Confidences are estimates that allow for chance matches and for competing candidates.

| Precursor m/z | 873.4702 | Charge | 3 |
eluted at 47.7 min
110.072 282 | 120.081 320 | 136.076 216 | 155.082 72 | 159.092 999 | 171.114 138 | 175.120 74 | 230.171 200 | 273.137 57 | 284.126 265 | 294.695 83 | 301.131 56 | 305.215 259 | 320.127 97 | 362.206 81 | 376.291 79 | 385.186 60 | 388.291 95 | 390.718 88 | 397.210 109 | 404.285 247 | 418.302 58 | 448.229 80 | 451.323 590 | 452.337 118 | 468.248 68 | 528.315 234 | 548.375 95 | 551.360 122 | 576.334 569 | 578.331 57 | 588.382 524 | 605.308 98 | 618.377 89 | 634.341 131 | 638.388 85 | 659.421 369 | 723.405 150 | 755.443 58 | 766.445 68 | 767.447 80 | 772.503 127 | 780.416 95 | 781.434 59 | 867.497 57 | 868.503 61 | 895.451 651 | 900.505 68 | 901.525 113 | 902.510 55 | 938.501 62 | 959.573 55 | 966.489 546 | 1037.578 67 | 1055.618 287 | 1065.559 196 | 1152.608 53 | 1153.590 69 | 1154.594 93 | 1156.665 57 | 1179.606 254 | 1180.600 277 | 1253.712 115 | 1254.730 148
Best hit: (+304.21)-VGDFGDAVNWPTPGEIAHK(+304.21) - 0.99
PTMs: a TMTpro tag on the N-terminus and a TMTpro tag on K19 | Chemical formula: C107[13C]14H182N26[15N]4O34 | Mass error: +3.9 ppm | Intensity explained: 76% | Cleavages seen: 15 of 18 | Neutral mass: 2617.389 Da | Residues the ladder does not order: G2-D3, P13-E15
Peaks accounted for:
110.072 282 = imm H | 120.081 320 = imm F | 136.076 216 = ? | 155.082 72 = PG internal | 159.092 999 = imm W | 171.114 138 = AV internal | 175.120 74 = ? | 230.171 200 = ? | 273.137 57 = NW-CO internal | 284.126 265 = PGE internal | 294.695 83 = y2++ | 301.131 56 = NW internal | 305.215 259 = intact tag | 320.127 97 = GDF internal | 362.206 81 = ? | 376.291 79 = a1+ | 385.186 60 = WPT internal | 388.291 95 = ? | 390.718 88 = ? | 397.210 109 = PGEI internal | 404.285 247 = b1+ | 418.302 58 = ? | 448.229 80 = ? | 451.323 590 = y1+ | 452.337 118 = ? | 468.248 68 = PGEIA internal | 528.315 234 = y7++ | 548.375 95 = ? | 551.360 122 = ? | 576.334 569 = b3+ | 578.331 57 = ? | 588.382 524 = y2+ | 605.308 98 = PGEIAH internal | 618.377 89 = ? | 634.341 131 = ? | 638.388 85 = ? | 659.421 369 = y3+ | 723.405 150 = b4+ | 755.443 58 = ? | 766.445 68 = ? | 767.447 80 = ? | 772.503 127 = y4+ | 780.416 95 = b5+ | 781.434 59 = ? | 867.497 57 = ? | 868.503 61 = ? | 895.451 651 = b6+ | 900.505 68 = ? | 901.525 113 = ? | 902.510 55 = ? | 938.501 62 = a7+ | 959.573 55 = ? | 966.489 546 = b7+ | 1037.578 67 = ? | 1055.618 287 = y7+ | 1065.559 196 = b8+ | 1152.608 53 = ? | 1153.590 69 = ? | 1154.594 93 = ? | 1156.665 57 = y8+ | 1179.606 254 = b9+ | 1180.600 277 = b9+ M+1 | 1253.712 115 = y9+ | 1254.730 148 = ?

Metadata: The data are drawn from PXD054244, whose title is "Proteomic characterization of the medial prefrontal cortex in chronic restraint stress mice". Sample: Mus musculus. Recorded for this sample: material: medial prefrontal cortex. Digestion: trypsin. Recorded on Orbitrap Fusion Lumos.